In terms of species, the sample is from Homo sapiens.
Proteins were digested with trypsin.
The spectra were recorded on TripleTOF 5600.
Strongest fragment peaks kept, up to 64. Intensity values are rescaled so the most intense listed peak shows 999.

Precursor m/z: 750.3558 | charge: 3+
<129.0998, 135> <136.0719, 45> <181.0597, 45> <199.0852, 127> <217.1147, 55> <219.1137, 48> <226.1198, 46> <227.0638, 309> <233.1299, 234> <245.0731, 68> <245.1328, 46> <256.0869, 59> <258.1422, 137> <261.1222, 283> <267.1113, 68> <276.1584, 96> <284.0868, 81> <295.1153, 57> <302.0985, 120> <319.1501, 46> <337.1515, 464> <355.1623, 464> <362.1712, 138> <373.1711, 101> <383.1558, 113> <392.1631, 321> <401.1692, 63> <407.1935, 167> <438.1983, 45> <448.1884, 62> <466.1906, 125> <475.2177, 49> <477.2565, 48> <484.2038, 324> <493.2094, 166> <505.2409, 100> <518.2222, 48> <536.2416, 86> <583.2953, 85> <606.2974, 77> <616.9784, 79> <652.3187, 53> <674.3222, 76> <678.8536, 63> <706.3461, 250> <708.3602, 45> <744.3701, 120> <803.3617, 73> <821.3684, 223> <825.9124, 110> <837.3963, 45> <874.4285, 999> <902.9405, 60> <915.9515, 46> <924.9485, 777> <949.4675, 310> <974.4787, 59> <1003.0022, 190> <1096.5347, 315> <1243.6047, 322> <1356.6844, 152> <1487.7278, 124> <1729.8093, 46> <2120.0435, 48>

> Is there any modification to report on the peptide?
No modification to report.

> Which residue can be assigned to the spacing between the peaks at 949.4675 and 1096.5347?
Here the gap is 147.0672, a match for phenylalanine (F) with its residue mass of 147.0684.

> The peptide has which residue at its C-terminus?
It is lysine (K).

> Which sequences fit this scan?
1. EDGVTPYMIFFKDGLEMEK [99%]

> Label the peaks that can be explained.
y2 (276.16); y3 (407.19); y4 (536.24); y6 (706.35); y7 (821.37); y8 (949.47); y9 (1096.53); y10 (1243.60); y11 (1356.68); y11(2+) (678.85); y12 (1487.73); y12(2+) (744.37); y13(2+) (825.91); y14(2+) (874.43); y15(2+) (924.95); y16(2+) (974.48); y17(2+) (1003.00); y18 (2120.04); b2 (245.07); b3 (302.10); b4 (401.17); y2-18 (258.14); y4-18 (518.22); y7-18 (803.36); y14-18 (1729.81); y15-18(2+) (915.95); b2-18 (227.06); b3-18 (284.09); b4-18 (383.16); b5-18 (484.20); a4 (373.17); internal PY-28 (233.13); internal MI (245.13); internal PY (261.12); internal TPY (362.17); internal PYM (392.16); internal TPYM (493.21); internal PYMIF (652.32)